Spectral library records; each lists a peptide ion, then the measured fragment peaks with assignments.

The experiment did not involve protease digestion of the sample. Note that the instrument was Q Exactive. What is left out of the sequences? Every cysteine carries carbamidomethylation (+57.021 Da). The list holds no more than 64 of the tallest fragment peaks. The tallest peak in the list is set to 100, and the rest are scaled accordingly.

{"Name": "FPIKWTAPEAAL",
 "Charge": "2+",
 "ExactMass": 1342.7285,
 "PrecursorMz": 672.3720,
 "data": [[141.102,6,"int AP-CO"],[143.082,12,"int AA"],[155.118,5],[157.134,20],[159.092,28,"imm W"],[169.097,6,"int AP"],[169.134,5],[172.107,4],[183.149,27,"int PI-CO"],[185.093,8],[185.129,4,"y2-H2O"],[197.129,4],[199.108,30,"int PE-CO"],[199.181,10],[203.103,9],[203.139,49,"y2"],[211.144,9,"int PI"],[212.104,5],[215.139,5],[217.133,19,"a2"],[227.103,90,"int PE"],[243.135,6],[244.165,5],[245.129,26,"b2"],[270.124,10],[274.176,5,"y3"],[281.113,10],[298.140,100,"int APE"],[298.156,7],[302.150,5],[339.239,20,"int PIK"],[341.161,9],[341.181,7],[369.177,32,"int APEA"],[462.256,19,"b8-H2O 2+"],[471.267,8,"b8 2+"],[497.771,9],[500.272,32,"y5"],[521.791,31],[535.787,22,"b9 2+"],[557.809,10],[562.798,7,"b10-NH3 2+"],[571.306,36,"y6"],[600.351,7],[606.825,9,"b11 2+"],[636.371,10],[654.376,9,"b5-H2O"],[697.404,11,"int PIKWTA"],[773.434,10,"b6"],[784.397,8],[817.481,7],[844.471,78,"b7"],[870.485,7],[897.487,10],[915.508,7],[986.542,19],[1047.555,7],[1070.565,30,"b9"],[1141.604,20,"b10"],[1144.548,8]]}
How sure: 0.99

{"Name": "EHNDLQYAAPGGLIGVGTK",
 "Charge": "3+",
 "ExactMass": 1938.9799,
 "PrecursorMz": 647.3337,
 "data": [[155.082,10,"int PG"],[157.097,3,"int GV"],[185.092,4],[199.108,9],[212.103,15,"int PGG"],[227.103,8],[235.108,4,"int YA"],[247.107,4],[248.161,4,"y2"],[267.109,7,"b2"],[274.140,4],[297.193,13],[305.182,10,"y3"],[325.187,22,"int PGGL"],[360.159,3,"b6-H2O 2+"],[369.165,8,"b6 2+"],[404.251,4,"y4"],[438.271,11,"int PGGLI"],[449.771,52,"y10 2+"],[450.697,10,"b7 2+"],[461.272,38,"y5"],[467.298,3],[478.168,16,"b4-H2O"],[486.717,4],[495.293,4,"int PGGLIG"],[496.178,18,"b4"],[562.054,4],[566.368,4],[574.355,19,"y6"],[581.267,3,"a5"],[591.250,4,"b5-H2O"],[594.361,8],[608.279,7],[609.262,17,"b5"],[618.580,27],[618.830,28],[626.291,3],[664.316,3],[686.350,3],[687.441,8,"y7"],[697.706,3],[719.312,12,"b6-H2O"],[737.322,56,"b6"],[743.064,9],[744.461,11,"y8"],[749.072,4],[749.410,13],[763.333,4],[786.077,3],[792.756,3],[801.483,46,"y9"],[808.354,4],[824.769,3],[858.456,3],[872.390,4,"a7"],[880.525,8,"y10-H2O"],[882.372,3,"b7-H2O"],[898.537,100,"y10"],[900.388,23,"b7"],[926.396,3],[954.395,7,"b8-NH3"],[969.574,17,"y11"],[971.422,18,"b8"],[1042.460,21,"b9"]]}
How sure: 0.99